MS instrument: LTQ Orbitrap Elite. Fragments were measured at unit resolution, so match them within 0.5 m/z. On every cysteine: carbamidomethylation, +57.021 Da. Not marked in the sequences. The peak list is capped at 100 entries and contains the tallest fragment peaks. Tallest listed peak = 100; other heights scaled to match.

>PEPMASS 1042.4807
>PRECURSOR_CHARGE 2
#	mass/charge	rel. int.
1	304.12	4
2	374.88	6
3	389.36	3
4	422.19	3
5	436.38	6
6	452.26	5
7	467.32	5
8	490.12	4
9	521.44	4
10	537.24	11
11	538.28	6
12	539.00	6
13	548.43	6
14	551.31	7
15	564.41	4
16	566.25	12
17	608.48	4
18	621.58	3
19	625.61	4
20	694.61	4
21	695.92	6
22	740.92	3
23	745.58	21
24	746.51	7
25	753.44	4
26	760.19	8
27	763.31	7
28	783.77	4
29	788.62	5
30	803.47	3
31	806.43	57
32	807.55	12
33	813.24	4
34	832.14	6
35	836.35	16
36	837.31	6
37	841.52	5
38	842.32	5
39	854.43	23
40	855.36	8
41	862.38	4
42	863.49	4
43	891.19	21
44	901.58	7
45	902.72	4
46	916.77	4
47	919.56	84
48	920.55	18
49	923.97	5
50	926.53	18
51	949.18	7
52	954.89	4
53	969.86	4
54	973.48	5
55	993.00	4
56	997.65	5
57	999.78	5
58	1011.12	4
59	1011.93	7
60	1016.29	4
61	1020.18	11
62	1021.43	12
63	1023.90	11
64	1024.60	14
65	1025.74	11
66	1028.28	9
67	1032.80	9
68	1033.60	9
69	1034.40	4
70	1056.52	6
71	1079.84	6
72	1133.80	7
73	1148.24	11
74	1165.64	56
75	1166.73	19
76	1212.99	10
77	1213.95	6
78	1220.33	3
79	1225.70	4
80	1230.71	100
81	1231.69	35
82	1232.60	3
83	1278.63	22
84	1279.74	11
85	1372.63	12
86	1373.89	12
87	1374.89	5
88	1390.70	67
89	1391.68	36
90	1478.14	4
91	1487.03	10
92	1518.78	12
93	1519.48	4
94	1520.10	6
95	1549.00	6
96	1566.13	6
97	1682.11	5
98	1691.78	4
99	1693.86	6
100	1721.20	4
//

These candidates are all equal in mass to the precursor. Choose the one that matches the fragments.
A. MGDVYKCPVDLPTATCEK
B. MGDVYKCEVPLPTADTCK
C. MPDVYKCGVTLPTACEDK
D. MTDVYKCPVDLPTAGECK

Choose A, MGDVYKCPVDLPTATCEK.

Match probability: 99%
Explained peaks:
y3 436.38
y4 537.24
y5 608.48
y7 806.43
y8 919.56
y11 1230.71
y12 1390.70
y12 2+ 695.92
y13 1518.78
y14 2+ 841.52
y15 2+ 891.19
b3 304.12
b5 566.25
b7 854.43
b10 1165.64
b11 1278.63
y8-H2O 901.58
y12-H2O 1372.63
b5-H2O 548.43
b7-H2O 836.35
y7 iso1 807.55
b7 iso1 855.36
y8-H2O iso1 902.72
y8 iso1 920.55
b10 iso1 1166.73
y11 iso1 1231.69
b11 iso1 1279.74
y12 iso1 1391.68